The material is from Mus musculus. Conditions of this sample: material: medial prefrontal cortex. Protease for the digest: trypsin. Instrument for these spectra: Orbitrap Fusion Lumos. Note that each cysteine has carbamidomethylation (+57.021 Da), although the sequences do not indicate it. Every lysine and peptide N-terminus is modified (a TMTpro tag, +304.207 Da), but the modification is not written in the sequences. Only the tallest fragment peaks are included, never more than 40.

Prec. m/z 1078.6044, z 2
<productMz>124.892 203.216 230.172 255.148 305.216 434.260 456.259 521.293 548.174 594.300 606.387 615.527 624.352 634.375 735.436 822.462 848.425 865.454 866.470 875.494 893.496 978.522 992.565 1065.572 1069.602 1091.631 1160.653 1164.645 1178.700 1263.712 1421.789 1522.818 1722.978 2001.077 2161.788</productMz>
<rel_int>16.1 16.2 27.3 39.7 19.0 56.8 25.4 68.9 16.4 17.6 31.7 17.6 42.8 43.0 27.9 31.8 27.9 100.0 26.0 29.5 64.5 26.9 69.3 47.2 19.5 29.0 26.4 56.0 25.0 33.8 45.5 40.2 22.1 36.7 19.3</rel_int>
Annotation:
ion	m/z
y2-NH3	255.15
intact tag	305.22
b1	434.26
y4	456.26
b2	521.29
a3	606.39
y6	624.35
b3	634.38
b4	735.44
b5	822.46
y9-NH3	848.43
y9	865.45
b6-H2O	875.49
b6	893.50
b7	992.57
y11	1065.57
p-H2O²⁺	1069.60
b8	1091.63
b9-H2O	1160.65
y12	1164.65
y13	1263.71
y15	1421.79
y16	1522.82
y18	1722.98
Top hit: ESITSAVVSLPGSPAPSPR
Estimated confidence: near certain
Mods: only the fixed ones; Formula: C88[13C]7H159N23[15N]2O31; Theoretical neutral mass: 2155.1809 Da; Error: +6.2 ppm; Explained intensity: 80%; Cleavages seen: 11 of 18; From protein: Formin-2 (Fmn2, Q9JL04); Residues: 365-383; Protein's organism: Mus musculus